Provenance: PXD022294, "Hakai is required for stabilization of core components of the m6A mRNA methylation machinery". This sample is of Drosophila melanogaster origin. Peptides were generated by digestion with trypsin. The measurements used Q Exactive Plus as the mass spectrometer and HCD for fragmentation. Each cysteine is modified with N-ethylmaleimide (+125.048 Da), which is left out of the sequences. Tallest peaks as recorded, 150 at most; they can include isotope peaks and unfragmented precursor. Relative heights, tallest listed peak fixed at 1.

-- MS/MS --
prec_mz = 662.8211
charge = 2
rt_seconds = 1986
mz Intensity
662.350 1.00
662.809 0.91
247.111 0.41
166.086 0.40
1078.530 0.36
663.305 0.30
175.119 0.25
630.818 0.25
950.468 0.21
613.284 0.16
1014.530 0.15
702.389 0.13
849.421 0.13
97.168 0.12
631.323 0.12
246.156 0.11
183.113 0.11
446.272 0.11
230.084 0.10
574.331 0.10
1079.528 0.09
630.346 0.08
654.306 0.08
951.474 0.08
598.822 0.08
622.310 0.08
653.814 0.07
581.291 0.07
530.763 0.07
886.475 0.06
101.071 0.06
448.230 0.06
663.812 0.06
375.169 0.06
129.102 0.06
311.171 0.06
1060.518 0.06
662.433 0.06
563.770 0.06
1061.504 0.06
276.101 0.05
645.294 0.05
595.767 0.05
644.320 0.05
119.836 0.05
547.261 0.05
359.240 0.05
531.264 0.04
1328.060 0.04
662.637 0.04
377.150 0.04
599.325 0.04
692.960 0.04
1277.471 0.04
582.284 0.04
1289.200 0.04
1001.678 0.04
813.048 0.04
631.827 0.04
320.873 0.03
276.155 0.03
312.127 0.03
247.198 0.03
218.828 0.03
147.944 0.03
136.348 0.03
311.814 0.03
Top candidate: VM[Oxidation]QTM[Oxidation]QQSLAR, very strong
Chemical formula: C52H93N17O19S2 | Explained intensity: 46% | Backbone bonds with an ion: 10 of 10 | Neutral mass: 1323.628 Da | Residues whose order the peaks leave open: none
Fragment matches: 247.11 [b2], 1078.53 [y9], 175.12 [y1], 630.82 [parent-CH4SO++], 950.47 [y8], 613.28 [y10++], 1014.53 [y9-CH4SO], 702.39 [y6], 849.42 [y7], 631.32 [parent-CH4SO++ iso1], 246.16 [y2], 183.11 [b2-CH4SO], 446.27 [y4], 574.33 [y5], 1079.53 [y9 iso1], 654.31 [parent-NH3++], 951.47 [y8 iso1], 653.81 [parent-H2O++], 581.29 [y10-CH4SO++], 530.76 [y9-H2O++], 886.48 [y8-CH4SO], 101.07 [immonium Q], 375.17 [b3], 311.17 [b3-CH4SO], 1060.52 [y9-H2O], 1061.50 [y9-NH3], 276.10 [internal M[Oxidation]Q], 359.24 [y3], 531.26 [y9-H2O++ iso1], 377.15 [internal M[Oxidation]QT], 631.83 [parent-CH4SO++ iso2]